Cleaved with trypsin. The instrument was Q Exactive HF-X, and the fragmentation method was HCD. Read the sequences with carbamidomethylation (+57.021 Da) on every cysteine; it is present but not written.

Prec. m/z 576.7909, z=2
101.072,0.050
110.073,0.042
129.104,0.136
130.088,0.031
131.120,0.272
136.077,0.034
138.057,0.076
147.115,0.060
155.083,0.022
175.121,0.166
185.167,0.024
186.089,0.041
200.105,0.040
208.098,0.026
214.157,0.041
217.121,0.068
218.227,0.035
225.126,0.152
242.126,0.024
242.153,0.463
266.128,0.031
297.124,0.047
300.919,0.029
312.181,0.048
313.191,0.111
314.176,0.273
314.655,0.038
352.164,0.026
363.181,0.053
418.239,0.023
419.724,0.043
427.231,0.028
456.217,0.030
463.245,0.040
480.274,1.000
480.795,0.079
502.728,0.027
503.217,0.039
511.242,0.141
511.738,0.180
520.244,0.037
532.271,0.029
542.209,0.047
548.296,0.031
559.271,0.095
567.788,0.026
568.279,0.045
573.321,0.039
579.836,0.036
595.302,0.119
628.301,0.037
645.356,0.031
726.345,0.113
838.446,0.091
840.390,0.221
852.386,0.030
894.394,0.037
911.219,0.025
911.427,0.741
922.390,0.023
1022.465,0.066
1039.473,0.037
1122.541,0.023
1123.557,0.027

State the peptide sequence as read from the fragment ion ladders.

Precursor record: m/z 576.7909 | charge 2+ | neutral mass 1151.567 Da.

The y series is read from the C-terminus and starts from water plus a proton (19.018):
y1 175.121: +156.103 = R
y2 312.181: +137.060 = H
y4 480.274: +168.093 = perhaps A + P (order unknown)
y5 595.302: +115.028 = D
y6 726.345: +131.043 = M
y7 840.390: +114.045 = N
y8 911.427: +71.037 = A
What is left from the last y ion to MH+: 241.15 = perhaps L/I + Q (order unknown)

b series, N-terminal residue first, counted from a proton (1.007):
b2 242.153: +241.146 = perhaps L/I + Q (order unknown)
b3 313.191: +71.038 = A
b4 427.231: +114.040 = N

That gives [gap 241.146]ANMD[gap 168.093]HR; these steps do not settle the rest.

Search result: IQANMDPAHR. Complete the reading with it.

241.146 = IQ (calculated 241.143)
168.093 = PA (calculated 168.090)
The peptide's calculated mass is 1151.551 Da.

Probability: 99%
Interpreted peaks:
- y4, 480.27
- y8, 911.43
- b2, 242.15
- y7, 840.39
- y9-17^2, 511.74
- y1, 175.12
- b2-17, 225.13
- y9-18^2, 511.24
- y5, 595.30
- y6, 726.35
- b3, 313.19
- y9-17, 1022.47
- imm Q, 101.07
- y2, 312.18
- parent-17^2, 568.28
- imm H, 110.07
- internal-AN, 186.09
- a2, 214.16
- internal-QA, 200.11
- y4-17, 463.25
- y9^2, 520.24
- y8-17, 894.39
- y8^2, 456.22
- b4, 427.23
- parent-18^2, 567.79